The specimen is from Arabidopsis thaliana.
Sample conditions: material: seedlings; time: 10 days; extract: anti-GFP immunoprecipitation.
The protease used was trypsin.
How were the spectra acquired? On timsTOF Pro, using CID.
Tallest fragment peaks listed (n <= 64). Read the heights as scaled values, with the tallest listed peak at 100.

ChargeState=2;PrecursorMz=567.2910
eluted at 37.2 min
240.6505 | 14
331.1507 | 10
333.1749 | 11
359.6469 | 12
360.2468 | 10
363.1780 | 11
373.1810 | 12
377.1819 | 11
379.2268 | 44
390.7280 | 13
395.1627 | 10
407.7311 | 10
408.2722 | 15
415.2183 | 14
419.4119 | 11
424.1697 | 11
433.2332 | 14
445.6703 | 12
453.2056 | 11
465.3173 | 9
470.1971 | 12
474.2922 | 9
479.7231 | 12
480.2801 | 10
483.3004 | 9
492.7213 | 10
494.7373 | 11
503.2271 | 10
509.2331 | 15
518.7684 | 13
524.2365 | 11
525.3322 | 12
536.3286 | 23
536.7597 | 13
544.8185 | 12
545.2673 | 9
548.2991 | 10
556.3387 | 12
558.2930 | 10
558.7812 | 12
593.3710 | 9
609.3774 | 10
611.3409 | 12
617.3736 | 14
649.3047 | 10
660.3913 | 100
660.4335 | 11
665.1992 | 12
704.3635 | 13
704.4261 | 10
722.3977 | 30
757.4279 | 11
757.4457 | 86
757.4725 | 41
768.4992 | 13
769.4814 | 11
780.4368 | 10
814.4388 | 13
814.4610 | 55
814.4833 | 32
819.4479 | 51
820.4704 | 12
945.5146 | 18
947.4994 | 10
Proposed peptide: STMGPPQRIF (prob. 0.90)
Modifications: none
Theoretical neutral mass: 1132.5699 Da
Matched intensity: 24%
Neutral mass: 1132.567 Da
Residues whose order the peaks leave open: S1-T2, P6-F10
Fragment matches: 379.2268 -> y_6++ | 407.7311 -> y_7++ | 558.2930 -> precursor-H2O++ | 558.7812 -> precursor-NH3++ | 660.3913 -> y_5 | 757.4279 -> y_6 | 814.4610 -> y_7 | 945.5146 -> y_8